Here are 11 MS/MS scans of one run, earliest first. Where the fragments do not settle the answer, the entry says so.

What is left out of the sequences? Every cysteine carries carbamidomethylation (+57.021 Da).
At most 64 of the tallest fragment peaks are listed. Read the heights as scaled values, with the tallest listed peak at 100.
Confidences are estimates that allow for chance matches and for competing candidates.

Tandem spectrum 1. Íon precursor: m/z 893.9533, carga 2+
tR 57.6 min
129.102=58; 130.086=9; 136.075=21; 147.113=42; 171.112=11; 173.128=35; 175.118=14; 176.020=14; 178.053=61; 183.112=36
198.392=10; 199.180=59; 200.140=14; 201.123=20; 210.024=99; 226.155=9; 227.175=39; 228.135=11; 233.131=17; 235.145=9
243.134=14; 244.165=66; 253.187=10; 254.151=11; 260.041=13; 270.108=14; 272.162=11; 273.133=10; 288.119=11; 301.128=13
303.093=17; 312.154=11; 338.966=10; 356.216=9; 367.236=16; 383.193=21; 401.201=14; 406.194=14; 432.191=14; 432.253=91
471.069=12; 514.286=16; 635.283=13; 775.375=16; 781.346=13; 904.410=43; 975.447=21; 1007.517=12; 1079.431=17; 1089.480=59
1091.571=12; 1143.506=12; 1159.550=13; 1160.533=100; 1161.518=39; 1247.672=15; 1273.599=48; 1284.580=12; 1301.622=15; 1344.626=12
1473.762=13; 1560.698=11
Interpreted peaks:
175.118 y1
199.180 a2
227.175 b2
254.151 int. SAI-H2O
270.108 int. ESA-H2O
272.162 int. SAI
288.119 int. ESA
356.216 b3
401.201 int. LESA
432.253 y4
514.286 b5
775.375 y7
904.410 y8
975.447 y9
1089.480 y10
1143.506 y11-NH3
1160.533 y11
1273.599 y12
1344.626 y13
1560.698 y15
Proposed peptide: LLESAIANAENNN[Deamidated]GLSR (95%)

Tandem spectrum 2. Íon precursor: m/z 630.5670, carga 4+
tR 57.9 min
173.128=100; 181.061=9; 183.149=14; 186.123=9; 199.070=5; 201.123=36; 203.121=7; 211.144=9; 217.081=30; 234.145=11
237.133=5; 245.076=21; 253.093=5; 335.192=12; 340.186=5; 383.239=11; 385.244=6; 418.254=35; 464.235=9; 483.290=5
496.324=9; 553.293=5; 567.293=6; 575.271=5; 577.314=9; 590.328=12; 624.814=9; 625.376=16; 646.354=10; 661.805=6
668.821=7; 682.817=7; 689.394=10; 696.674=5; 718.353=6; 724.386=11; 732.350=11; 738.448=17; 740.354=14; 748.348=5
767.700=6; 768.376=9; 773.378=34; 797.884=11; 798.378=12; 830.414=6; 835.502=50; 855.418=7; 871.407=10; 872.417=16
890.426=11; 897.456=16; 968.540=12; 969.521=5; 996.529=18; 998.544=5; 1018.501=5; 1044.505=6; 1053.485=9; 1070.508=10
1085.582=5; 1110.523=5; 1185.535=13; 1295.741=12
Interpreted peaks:
173.128 a2
201.123 b2
234.145 y2
335.192 y3
464.235 y4
577.314 y5
661.805 y11 2+
696.674 y18 3+
724.386 y6
740.354 y19 3+
768.376 b14 2+
773.378 y20 3+
855.418 y7
872.417 y15-H2O 2+
1044.505 y18 2+
1053.485 y9-NH3
1070.508 y9
1185.535 y10
Proposed peptide: TVVMGIRPENVHDSQMFIETSK isolated at M+1 (98%)

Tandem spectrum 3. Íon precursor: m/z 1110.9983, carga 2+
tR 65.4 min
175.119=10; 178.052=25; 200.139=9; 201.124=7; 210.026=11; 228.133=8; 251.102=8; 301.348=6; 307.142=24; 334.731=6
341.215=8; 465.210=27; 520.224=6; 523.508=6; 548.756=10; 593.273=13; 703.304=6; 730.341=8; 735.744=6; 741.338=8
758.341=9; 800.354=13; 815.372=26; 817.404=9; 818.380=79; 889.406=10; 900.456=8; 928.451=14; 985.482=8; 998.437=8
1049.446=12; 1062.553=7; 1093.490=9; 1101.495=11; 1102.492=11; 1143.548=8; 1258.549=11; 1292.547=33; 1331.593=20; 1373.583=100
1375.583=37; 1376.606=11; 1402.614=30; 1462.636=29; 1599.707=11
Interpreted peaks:
201.124 a2
228.133 int. GIG
307.142 y2
465.210 y4
593.273 y5
741.338 b14-H2O 2+
758.341 b7
800.354 y14 2+
815.372 b8
818.380 y7
889.406 y8
900.456 a9
928.451 b9
985.482 b10
1049.446 y9
1101.495 precursor-H2O 2+
1292.547 y11
1331.593 b12
1402.614 b13
1462.636 y13
1599.707 y14
Proposed peptide: DISGFTHGIGWCAPQQGTCK isolated at M+1 (99%)

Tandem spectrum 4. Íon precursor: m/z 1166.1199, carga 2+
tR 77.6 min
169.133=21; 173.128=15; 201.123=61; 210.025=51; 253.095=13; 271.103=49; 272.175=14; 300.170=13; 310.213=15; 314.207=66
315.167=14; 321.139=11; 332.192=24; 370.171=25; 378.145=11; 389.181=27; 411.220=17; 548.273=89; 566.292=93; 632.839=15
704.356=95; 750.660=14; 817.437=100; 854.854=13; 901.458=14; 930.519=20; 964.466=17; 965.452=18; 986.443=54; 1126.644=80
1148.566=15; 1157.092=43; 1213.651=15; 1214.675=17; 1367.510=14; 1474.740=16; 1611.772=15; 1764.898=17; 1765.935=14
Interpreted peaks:
173.128 a2
201.123 b2
310.213 int. PVI
314.207 b3
315.167 y4-NH3
332.192 y4
548.273 y6
704.356 y8
817.437 y9
930.519 y10
1126.644 y12
1157.092 precursor-NH3 2+
1474.740 y15
1765.935 b17-NH3
Proposed peptide: SILLTAQEM[Oxidation]NSPVILGVSEGAGK isolated at M+1 (90%)

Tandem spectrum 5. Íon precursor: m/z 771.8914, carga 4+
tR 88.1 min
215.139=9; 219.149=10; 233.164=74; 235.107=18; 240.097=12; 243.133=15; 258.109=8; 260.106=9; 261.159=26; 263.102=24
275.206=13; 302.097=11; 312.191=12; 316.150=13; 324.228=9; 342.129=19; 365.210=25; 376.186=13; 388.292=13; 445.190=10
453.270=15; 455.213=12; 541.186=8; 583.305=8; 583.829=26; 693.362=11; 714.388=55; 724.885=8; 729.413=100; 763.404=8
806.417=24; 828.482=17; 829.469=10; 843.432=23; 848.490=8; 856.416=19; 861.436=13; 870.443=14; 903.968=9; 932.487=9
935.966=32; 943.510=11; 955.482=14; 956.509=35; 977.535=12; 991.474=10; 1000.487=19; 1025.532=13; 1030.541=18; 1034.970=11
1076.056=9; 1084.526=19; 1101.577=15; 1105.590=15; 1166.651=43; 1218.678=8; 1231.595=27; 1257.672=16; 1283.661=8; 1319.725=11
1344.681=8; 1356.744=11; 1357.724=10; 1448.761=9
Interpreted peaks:
233.164 a2
261.159 b2
275.206 y2
302.097 int. GED
342.129 int. PED
365.210 y6 2+
388.292 y3
455.213 int. PEDI
583.305 int. PEDIK
729.413 y6
828.482 y7
932.487 y18 2+
943.510 y8
1025.532 y19 2+
1030.541 y9
1076.056 y20 2+
1101.577 y10
1257.672 y12
1356.744 y13
Proposed peptide: FIEQGEDLTWAAEHVVGVASDVPEDIKK isolated at M+2 (90%)

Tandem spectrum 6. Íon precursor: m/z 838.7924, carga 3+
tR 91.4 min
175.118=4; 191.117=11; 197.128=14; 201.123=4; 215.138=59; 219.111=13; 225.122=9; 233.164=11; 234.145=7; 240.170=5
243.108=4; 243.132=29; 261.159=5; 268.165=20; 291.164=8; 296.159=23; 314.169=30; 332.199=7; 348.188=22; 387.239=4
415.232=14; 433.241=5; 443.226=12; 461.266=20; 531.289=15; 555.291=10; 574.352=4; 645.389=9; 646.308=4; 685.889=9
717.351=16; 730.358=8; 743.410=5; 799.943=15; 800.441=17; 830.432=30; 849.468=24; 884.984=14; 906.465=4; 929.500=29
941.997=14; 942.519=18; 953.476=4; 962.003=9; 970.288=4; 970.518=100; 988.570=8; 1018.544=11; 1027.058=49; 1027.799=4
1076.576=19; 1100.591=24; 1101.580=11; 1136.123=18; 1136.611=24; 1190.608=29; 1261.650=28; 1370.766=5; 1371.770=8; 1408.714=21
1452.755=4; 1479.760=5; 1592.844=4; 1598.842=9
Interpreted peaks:
191.117 int. AF-CO
215.138 a2
219.111 int. AF
225.122 b2-H2O
233.164 int. FL-CO
234.145 y2
243.108 int. GNA
243.132 b2
261.159 int. FL
291.164 y3
296.159 b3-H2O
314.169 b3
348.188 y4
415.232 int. PFVA
443.226 b4-H2O
461.266 y5
574.352 y6
645.389 y7
685.889 y13 2+
799.943 y15 2+
800.441 y15 2+ isotope
849.468 y16 2+
884.984 y17 2+
941.997 y18 2+
962.003 b18-NH3 2+
970.518 b18 2+
988.570 y10
1018.544 b19-NH3 2+
1027.058 b19 2+
1100.591 y21 2+
1136.123 y22 2+
1370.766 y13
1371.770 y13 isotope
1598.842 y15
Proposed peptide: EIAFLGNAVNNPERPFVAILGGSK isolated at M+1 (99%)

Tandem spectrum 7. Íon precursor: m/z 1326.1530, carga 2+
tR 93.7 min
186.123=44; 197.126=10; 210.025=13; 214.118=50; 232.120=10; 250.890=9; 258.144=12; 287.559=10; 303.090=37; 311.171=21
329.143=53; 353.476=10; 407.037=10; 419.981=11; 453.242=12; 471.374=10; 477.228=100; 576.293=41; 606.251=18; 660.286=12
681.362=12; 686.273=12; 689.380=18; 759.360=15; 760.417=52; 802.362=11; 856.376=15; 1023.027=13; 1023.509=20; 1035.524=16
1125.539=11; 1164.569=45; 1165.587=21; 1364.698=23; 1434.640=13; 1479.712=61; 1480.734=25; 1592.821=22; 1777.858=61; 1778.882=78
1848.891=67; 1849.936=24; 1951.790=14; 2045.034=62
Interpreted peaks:
186.123 a2
197.126 int. PV
214.118 b2
258.144 y2-H2O
311.171 int. NPV
329.143 b3
453.242 int. PVAGQ
477.228 y4
576.293 y5
606.251 b5
686.273 b6-NH3
689.380 y6
760.417 y7
802.362 b7
856.376 b8-NH3
1023.027 y19 2+
1035.524 y9
1164.569 y10
1364.698 y12
1479.712 y13
1592.821 y14
1777.858 y16
1848.891 y17
2045.034 y19
Proposed peptide: NVDYNPVAGQIDSIEFQALVSNEK isolated at M+1 (98%)

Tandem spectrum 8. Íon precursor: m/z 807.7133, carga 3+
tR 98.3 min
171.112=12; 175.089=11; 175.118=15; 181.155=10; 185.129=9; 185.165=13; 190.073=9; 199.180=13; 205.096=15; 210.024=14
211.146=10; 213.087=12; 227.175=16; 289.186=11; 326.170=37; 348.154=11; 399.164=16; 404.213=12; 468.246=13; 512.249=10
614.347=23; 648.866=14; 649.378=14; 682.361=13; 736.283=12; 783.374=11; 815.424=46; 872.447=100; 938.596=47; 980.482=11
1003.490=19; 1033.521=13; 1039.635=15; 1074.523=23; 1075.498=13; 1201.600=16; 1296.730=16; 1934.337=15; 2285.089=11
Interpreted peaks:
175.089 a2
289.186 y3
326.170 int. PID
399.164 int. PDW
404.213 y4
468.246 int. PIDAA
512.249 int. PDWI
614.347 y6
815.424 y9
872.447 y10
980.482 y19 2+
1003.490 y11
1074.523 y12
Proposed peptide: AMEEFQPDWIVAMGGGSPIDAAK isolated at M+1 (90%)

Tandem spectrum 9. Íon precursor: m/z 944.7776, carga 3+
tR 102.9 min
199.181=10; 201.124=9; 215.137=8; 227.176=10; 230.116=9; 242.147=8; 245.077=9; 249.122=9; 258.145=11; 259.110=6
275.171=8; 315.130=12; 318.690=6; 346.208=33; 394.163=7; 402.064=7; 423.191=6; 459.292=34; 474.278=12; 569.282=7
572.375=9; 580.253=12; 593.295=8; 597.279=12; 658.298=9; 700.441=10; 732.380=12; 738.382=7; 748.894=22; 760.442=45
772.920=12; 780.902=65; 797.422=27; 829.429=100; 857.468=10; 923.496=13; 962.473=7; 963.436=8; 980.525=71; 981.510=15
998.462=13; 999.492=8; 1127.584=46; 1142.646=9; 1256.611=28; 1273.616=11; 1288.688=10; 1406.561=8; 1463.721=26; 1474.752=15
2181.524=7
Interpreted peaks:
258.145 y2-NH3
275.171 y2
315.130 int. NAE
346.208 y3
459.292 y4
569.282 a6
572.375 y5
580.253 b6-NH3
597.279 b6
760.442 y7
923.496 y8
980.525 y9
998.462 b10
1127.584 y10
1256.611 y11
Proposed peptide: GQGPAWSNSLFEDNAEFGYGMLLAQK isolated at M+2 (80%); else GQGPAWSNSLFEDN[Deamidated]AEFGYGMLLAQK isolated at M+1 (5%)

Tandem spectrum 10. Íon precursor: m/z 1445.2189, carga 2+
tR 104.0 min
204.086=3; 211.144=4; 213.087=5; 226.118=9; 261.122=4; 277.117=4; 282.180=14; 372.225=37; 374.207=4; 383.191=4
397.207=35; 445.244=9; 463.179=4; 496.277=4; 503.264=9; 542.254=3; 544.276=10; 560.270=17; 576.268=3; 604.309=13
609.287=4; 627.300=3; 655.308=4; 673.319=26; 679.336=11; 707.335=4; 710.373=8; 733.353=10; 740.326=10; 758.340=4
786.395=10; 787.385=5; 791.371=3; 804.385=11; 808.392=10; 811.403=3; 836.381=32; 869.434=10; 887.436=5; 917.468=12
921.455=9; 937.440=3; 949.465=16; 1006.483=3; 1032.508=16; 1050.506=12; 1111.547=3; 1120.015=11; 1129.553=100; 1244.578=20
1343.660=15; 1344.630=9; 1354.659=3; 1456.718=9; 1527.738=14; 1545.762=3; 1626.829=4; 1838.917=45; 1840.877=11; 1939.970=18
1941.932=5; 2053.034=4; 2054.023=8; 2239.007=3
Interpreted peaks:
211.144 int. PL
213.087 int. PD
226.118 int. PQ
261.122 b2
277.117 int. FE
282.180 int. PLA
372.225 y3
374.207 b3
383.191 int. PDVA
397.207 int. PLAD
445.244 b4
463.179 int. ADFE
496.277 int. PDVAI
503.264 y4
542.254 b5-H2O
544.276 int. PLADF
560.270 b5
604.309 y5
627.300 int. PDLAET
673.319 int. PLADFE
707.335 b6
733.353 y6
786.395 y7-H2O
804.385 y7
836.381 b7
917.468 y8
949.465 b8
1032.508 y9
1050.506 b9
1111.547 y10-H2O
1129.553 y10
1244.578 y11
1343.660 y12
1354.659 y25-NH3 2+
1456.718 y13
1545.762 b14
1626.829 y15
1838.917 y17
1939.970 y18
2053.034 y19
2054.023 y19 isotope
Proposed peptide: YPLADFEITPDVAIVDPDLAETMPQK isolated at M+1 (99%)

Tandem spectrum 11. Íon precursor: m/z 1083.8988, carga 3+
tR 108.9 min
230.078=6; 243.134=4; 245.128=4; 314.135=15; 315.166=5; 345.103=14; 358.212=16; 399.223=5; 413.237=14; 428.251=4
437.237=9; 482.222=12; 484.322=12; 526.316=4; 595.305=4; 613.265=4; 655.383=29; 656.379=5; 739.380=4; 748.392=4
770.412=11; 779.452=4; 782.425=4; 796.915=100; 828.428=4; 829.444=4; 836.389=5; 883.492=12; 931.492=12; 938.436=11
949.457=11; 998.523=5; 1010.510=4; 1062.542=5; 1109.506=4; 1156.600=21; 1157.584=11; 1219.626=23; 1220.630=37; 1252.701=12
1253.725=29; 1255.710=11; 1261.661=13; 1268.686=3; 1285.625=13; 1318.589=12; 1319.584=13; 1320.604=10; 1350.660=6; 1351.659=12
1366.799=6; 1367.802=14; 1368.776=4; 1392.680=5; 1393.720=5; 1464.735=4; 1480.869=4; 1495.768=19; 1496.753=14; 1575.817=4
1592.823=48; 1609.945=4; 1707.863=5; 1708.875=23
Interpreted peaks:
243.134 int. LE
314.135 int. PTD
413.237 b4
437.237 int. PPIE
482.222 int. PAPTD
484.322 y4
526.316 b5
595.305 int. PAPTDI
655.383 y6
739.380 y14-H2O 2+
748.392 y14 2+
770.412 y7
796.915 y15 2+
883.492 y8
998.523 y9
1062.542 b9
1156.600 y11
1285.625 y12
1495.768 y14
1575.817 y15-NH3
1592.823 y15
Proposed peptide: LLDAILEYMPAPTDIPPIEGTDLDGNPIVR isolated at M+1 (90%)

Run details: Enzyme used for proteolysis: trypsin. Acquired on Q Exactive HF.